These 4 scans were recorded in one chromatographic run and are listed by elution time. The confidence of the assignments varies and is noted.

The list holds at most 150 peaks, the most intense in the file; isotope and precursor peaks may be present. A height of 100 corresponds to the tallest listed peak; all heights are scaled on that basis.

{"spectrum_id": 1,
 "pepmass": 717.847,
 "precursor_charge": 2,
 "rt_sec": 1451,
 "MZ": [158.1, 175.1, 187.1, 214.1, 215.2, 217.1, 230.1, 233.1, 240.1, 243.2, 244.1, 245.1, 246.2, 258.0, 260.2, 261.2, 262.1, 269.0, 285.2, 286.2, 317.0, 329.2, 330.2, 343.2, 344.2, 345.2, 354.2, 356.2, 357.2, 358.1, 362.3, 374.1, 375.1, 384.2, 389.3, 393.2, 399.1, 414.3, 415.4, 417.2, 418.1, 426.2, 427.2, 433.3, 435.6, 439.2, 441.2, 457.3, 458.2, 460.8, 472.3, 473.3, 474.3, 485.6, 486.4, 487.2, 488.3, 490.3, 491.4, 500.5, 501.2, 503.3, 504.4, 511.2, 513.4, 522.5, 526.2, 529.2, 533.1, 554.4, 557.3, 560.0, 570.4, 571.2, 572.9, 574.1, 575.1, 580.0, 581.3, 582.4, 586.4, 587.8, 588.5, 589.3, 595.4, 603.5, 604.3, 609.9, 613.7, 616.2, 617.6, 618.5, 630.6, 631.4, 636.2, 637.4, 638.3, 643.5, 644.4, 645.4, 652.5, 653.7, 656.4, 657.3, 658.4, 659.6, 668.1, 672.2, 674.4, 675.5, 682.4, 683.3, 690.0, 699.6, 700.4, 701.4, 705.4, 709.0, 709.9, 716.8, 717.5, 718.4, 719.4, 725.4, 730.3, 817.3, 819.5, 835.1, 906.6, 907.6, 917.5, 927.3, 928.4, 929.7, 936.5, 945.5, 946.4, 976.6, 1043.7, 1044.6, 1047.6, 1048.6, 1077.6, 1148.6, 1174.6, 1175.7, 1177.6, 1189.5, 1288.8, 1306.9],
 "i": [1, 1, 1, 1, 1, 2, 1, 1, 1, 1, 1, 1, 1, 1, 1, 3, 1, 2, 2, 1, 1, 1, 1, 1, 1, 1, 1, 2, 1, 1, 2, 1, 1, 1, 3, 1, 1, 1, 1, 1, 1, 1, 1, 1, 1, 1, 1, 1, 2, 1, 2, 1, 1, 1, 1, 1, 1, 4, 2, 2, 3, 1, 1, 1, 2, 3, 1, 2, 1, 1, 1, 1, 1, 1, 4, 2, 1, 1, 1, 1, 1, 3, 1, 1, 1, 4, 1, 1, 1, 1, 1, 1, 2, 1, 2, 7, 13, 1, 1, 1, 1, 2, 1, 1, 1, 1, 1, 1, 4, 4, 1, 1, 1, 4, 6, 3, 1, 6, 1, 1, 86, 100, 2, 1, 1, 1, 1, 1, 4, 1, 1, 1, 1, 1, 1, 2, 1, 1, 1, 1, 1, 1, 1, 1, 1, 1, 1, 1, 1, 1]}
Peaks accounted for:
a2 233.1
b2-H2O 243.2
b2 261.2
b3-H2O 374.1
y3 393.2
y4-H2O 472.3
y4-H2O isotope 473.3
y4 490.3
a4 501.2
b4-H2O 511.2
y9++ 522.5
b4 529.2
b5 616.2
y5 618.5
y11++ 652.5
y6 705.4
prec-H2O++ 709.0
b6 730.3
b7 817.3
y7 819.5
y8 906.6
y8 isotope 907.6
b8-NH3 928.4
b8 945.5
b8 isotope 946.4
y9 1043.7
y9 isotope 1044.6
y10 1174.6
b10 1189.5
b11 1288.8
Best candidate: MEMHSNSKPFVK
Confidence: high, 99%

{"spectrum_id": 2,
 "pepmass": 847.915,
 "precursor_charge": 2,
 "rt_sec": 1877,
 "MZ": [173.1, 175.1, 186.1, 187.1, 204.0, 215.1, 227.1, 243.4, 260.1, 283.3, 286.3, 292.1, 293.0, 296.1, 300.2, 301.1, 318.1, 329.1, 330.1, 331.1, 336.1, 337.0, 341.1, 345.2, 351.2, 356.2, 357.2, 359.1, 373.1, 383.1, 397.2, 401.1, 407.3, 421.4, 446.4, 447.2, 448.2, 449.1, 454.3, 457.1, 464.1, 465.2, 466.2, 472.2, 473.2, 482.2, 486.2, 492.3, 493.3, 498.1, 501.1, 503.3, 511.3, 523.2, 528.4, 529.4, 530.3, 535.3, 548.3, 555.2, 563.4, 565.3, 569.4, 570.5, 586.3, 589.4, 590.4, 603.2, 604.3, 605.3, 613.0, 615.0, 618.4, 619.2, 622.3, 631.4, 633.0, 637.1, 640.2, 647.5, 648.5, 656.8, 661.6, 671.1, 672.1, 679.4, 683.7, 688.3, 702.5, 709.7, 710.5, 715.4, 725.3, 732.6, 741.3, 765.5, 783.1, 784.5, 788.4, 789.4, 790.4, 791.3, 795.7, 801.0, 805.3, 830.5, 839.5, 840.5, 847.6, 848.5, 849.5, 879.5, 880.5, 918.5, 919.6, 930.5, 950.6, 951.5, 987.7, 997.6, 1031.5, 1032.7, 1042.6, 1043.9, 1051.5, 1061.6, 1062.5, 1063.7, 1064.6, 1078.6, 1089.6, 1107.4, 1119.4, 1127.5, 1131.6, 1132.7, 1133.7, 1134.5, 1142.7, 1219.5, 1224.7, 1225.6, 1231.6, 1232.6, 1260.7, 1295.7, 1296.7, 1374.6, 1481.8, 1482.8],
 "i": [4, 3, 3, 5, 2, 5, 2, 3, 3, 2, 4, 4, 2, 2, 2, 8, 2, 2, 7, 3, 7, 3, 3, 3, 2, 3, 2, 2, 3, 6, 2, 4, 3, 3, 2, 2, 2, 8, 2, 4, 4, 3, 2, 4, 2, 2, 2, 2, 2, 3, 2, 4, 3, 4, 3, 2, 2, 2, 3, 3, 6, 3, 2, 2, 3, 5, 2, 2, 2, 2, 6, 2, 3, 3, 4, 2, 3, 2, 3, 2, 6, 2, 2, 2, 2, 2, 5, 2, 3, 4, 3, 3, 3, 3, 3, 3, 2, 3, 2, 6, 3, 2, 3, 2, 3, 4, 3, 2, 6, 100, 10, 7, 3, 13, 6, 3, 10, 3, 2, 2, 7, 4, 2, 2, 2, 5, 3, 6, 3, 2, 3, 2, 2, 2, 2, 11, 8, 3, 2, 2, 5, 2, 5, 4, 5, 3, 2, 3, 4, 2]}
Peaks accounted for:
b2 173.1
b3-H2O 318.1
b3 336.1
y3 345.2
b4-NH3 447.2
b4 464.1
y5 503.3
a5 535.3
b5 563.4
y6 618.4
y7-NH3 715.4
y8 789.4
y9 918.5
y9 isotope 919.6
y10 1031.5
y10 isotope 1032.7
y11 1132.7
y11 isotope 1133.7
y12 1231.6
y12 isotope 1232.6
Best candidate: DGYQVTIEGNN(deam)ASVVK
Confidence: fairly high, 90%
Runners-up: DGYQVTIEGN(deam)NASVVK (very low, 5%)

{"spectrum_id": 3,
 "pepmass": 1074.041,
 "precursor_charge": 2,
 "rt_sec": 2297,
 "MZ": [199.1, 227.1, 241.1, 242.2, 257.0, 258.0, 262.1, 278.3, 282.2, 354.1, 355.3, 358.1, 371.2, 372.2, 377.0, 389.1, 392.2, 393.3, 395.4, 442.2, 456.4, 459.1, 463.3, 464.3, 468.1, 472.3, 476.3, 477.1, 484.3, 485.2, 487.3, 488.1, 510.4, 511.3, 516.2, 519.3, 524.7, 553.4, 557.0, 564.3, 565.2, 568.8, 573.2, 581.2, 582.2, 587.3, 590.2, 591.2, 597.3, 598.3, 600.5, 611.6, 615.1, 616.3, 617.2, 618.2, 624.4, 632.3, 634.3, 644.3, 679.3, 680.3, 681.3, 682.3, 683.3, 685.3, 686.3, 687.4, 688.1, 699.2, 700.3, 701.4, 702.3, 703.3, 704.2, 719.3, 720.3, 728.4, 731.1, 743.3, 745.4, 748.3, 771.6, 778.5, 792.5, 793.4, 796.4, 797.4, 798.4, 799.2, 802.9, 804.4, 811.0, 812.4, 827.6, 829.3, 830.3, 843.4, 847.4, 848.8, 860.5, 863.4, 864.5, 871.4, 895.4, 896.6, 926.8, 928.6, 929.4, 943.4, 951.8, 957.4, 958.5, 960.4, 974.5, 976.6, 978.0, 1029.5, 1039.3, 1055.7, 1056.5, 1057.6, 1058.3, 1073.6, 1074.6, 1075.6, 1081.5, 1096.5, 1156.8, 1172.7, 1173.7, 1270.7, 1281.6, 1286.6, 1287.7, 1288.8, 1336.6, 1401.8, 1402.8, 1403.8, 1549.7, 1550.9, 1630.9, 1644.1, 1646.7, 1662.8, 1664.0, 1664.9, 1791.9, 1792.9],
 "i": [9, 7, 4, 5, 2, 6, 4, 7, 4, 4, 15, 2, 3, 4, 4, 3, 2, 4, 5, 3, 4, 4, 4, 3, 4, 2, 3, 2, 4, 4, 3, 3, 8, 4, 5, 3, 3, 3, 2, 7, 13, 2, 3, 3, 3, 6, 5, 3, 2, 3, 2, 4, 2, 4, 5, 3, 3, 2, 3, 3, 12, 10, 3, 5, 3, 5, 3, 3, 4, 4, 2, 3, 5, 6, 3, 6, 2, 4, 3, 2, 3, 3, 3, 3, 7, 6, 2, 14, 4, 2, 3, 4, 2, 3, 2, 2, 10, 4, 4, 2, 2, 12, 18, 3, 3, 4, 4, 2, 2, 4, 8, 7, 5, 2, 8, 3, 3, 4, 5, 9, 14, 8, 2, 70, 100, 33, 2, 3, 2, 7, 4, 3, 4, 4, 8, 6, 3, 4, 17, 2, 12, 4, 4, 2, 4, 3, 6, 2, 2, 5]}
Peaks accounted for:
a2 199.1
b2 227.1
y2 278.3
b3 355.3
y3 393.3
a4 456.4
y4 464.3
b4 484.3
y5 565.2
y11++ 587.3
b5 598.3
b6-NH3 728.4
b6 745.4
b7-NH3 843.4
b7 860.5
y8 864.5
b8-NH3 957.4
b8-NH3 isotope 958.5
b8 974.5
b9-NH3 or y10-H2O 1056.5
y12 1287.7
y12 isotope 1288.8
y13 1402.8
y13 isotope 1403.8
y14 1549.7
y14 isotope 1550.9
y16 1792.9
Best candidate: ILQENFDNVPIALDTAN(deam)MK
Confidence: medium, 80%
Runners-up: ILQENFDN(deam)VPIALDTANMK (very low, 5%); LLQENFDN(deam)VPIALDTANMK (very low, 5%)

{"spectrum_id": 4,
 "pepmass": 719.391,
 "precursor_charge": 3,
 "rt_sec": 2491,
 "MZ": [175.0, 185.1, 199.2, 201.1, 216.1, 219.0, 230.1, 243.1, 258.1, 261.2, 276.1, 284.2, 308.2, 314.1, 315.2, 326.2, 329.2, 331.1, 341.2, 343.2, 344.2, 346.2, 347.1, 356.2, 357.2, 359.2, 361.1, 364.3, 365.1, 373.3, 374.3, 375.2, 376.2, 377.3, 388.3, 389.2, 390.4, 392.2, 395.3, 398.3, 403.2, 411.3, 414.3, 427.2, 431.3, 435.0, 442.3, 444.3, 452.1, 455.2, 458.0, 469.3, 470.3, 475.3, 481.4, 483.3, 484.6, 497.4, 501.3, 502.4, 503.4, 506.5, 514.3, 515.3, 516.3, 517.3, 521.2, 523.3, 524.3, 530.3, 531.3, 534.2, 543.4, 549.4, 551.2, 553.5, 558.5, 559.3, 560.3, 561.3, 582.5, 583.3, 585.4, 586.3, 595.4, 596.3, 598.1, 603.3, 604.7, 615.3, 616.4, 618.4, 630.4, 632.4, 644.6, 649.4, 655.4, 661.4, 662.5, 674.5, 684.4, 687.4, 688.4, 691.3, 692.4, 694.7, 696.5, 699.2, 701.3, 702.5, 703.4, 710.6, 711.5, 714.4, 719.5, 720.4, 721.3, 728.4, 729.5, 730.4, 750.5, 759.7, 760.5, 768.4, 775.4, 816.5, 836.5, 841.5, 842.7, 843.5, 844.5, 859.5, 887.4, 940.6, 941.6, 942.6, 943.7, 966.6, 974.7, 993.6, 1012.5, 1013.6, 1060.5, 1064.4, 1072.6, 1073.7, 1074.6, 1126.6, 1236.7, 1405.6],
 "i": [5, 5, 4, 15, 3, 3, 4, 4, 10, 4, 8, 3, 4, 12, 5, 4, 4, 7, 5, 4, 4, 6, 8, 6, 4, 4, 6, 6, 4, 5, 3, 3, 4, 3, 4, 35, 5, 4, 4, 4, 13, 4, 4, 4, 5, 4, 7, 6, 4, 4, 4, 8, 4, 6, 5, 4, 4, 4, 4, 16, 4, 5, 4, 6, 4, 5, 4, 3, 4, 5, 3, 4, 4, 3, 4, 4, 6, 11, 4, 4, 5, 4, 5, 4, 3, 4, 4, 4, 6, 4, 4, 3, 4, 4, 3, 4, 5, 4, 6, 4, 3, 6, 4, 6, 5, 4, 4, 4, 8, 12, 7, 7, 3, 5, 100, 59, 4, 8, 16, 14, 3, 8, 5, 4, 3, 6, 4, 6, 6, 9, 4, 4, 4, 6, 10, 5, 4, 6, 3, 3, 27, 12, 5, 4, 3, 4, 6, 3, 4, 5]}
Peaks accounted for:
y1 175.0
b5++ 201.1
b2 216.1
y2 276.1
b4 344.2
y9++ 559.3
y16++ 941.6
b13 1405.6
Best candidate: KSGAGQYFTPRVLINVM(ox)TR at M+2
Confidence: medium, 65%
Runners-up: NLREEGRSLADAINVGALTR at M+1 (very low, 10%)

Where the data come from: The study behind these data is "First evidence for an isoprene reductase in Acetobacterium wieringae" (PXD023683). Digestion was done with trypsin. Instrument: Orbitrap Fusion Lumos (fragmentation by HCD). MS2 resolution: low (0.5 m/z tolerance).